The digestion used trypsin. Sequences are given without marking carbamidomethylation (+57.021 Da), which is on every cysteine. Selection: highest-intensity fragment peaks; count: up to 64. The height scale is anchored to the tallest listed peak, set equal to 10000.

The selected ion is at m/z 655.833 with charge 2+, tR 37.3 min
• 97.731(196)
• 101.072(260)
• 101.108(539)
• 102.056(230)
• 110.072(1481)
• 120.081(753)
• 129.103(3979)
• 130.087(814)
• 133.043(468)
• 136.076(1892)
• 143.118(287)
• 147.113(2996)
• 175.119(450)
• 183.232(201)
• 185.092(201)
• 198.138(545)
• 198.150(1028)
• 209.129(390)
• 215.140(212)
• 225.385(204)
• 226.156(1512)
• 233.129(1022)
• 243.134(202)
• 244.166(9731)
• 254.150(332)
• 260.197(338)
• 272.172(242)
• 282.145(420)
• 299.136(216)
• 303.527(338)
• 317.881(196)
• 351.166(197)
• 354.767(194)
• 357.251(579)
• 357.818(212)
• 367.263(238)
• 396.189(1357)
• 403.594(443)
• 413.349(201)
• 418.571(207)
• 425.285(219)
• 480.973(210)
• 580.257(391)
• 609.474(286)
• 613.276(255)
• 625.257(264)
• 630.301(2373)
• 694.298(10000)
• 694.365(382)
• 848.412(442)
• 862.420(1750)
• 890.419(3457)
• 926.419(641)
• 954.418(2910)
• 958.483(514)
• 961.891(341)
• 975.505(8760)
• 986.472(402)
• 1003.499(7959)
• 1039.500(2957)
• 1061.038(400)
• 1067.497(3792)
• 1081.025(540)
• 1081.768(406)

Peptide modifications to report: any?
Modified: yes (oxidation on M2).

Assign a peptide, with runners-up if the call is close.
RM[+15.9949]EFNPYLPK (very strong, 99%)

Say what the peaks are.
101.108 imm. K | 102.056 imm. E | 120.081 imm. F | 129.103 y1-H2O | 130.087 y1-NH3 | 136.076 imm. Y | 147.113 y1 | 226.156 y2-H2O | 244.166 y2 | 357.251 y3 | 580.257 b4 | 630.301 b5-CH4SO | 694.298 b5 | 890.419 b7-CH4SO | 926.419 a7 | 954.418 b7 | 1003.499 b8-CH4SO | 1039.500 a8 | 1067.497 b8

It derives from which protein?
Calpain (P27730), residues 56 to 65 (other genes whose proteins hold it: 1).

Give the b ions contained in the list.
b4, b5, b7 and b8.

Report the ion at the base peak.
That peak, m/z 694.298, is b5: the first 5 residues (RMEFN), charge 1+.

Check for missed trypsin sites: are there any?
The sequence shows 1: after R1.